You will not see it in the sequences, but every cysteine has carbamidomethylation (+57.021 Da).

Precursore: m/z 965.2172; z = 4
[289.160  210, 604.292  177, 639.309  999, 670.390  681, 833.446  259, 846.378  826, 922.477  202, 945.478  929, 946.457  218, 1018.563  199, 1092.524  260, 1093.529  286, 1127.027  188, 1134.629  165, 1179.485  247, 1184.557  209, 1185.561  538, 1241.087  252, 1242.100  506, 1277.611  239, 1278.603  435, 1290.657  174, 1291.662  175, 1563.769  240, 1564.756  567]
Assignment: ATRSEVSDVFNAVIDGTDATMLSGESAN(deam)GKYPVEAVR
Match probability: 35%
Alternative assignments: n/a
Observed mass: 3856.840 Da
Matched peaks: 639.309 -> b12++ | 670.390 -> y6 | 833.446 -> y7 | 945.478 -> b9 | 946.457 -> y18-H2O++ | 1018.563 -> y9 | 1092.524 -> b10 | 1093.529 -> b10 M+1 | 1277.611 -> b12 | 1291.662 -> y12 | 1564.756 -> y15

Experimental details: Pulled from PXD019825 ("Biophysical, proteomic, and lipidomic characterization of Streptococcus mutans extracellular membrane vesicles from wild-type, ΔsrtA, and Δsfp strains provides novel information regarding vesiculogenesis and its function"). Sample from Streptococcus mutans serotype C. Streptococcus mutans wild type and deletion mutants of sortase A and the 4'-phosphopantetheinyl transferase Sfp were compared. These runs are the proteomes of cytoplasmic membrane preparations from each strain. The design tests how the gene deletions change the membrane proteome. Experimental condition: material: cytoplasmic membrane; medium: Terleckyj defined medium; genotype: srtA deletion. The protease here was trypsin. Tandem mass spectra were obtained on Q Exactive HF.